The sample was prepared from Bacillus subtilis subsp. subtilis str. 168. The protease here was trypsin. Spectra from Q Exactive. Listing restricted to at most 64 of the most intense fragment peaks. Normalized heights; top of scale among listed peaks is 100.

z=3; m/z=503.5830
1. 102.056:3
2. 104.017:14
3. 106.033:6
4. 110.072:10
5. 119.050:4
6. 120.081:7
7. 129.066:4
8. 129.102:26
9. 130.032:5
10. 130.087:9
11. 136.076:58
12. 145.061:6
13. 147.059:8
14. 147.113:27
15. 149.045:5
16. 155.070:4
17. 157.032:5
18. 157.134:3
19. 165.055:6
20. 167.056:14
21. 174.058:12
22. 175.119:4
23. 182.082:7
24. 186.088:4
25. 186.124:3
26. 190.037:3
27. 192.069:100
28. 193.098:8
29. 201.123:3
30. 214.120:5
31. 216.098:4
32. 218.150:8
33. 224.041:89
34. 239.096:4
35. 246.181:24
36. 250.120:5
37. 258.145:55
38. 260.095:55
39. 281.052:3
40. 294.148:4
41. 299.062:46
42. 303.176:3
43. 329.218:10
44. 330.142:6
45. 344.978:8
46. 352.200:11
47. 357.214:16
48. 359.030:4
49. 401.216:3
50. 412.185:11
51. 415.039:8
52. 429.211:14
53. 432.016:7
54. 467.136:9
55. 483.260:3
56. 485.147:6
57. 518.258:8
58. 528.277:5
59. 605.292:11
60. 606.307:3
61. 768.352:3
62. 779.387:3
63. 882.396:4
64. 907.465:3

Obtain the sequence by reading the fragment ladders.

With a charge of 3+, the precursor at m/z 503.5830 amounts to 1507.727 Da as a neutral molecule.

y-ion series, C-terminus onward, starting at 19.018 (water plus a proton):
y1 147.113: +128.095 = K
y2 218.150: +71.037 = A
y? 518.258: +300.108 = a gap (could be H + Y, or N + W, in either order)
y? 605.292: +87.034 = S
y? 768.352: +163.060 = Y
y? 882.396: +114.044 = N
From: last y ion; to: whole peptide (MH+); difference: 626.34 = unidentified residues

b ladder (N-terminus first), start = proton (1.007):
b2 145.061: +144.054 = a gap (could be G + S, in either order)
b3 216.098: +71.037 = A
b4 330.142: +114.044 = N
b5 429.211: +99.069 = V
b6 528.277: +99.066 = V

b 528.277 plus y 882.396 differs from the neutral mass plus two protons by 99.07 = V

Reading, N- to C-terminus: [144.054]ANVVVNYS[300.108]AK (unresolved stretches are given as masses).

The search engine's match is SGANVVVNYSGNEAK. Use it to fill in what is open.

SG weighs 144.053, for the gap of 144.054.
GNE weighs 300.107, for the gap of 300.108.
Total: 1507.727 Da calculated, 1507.727 Da from the precursor.

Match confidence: secure, 99%
Assigned peaks: 102.056: immonium E, 129.102: y1-H2O, 130.087: y1-NH3, 136.076: immonium Y, 145.061: b2, 147.113: y1, 201.123: y2-NH3, 216.098: b3, 218.150: y2, 330.142: b4, 401.216: a5, 412.185: b5-NH3, 429.211: b5, 518.258: y5, 528.277: b6, 605.292: y6, 768.352: y7, 882.396: y8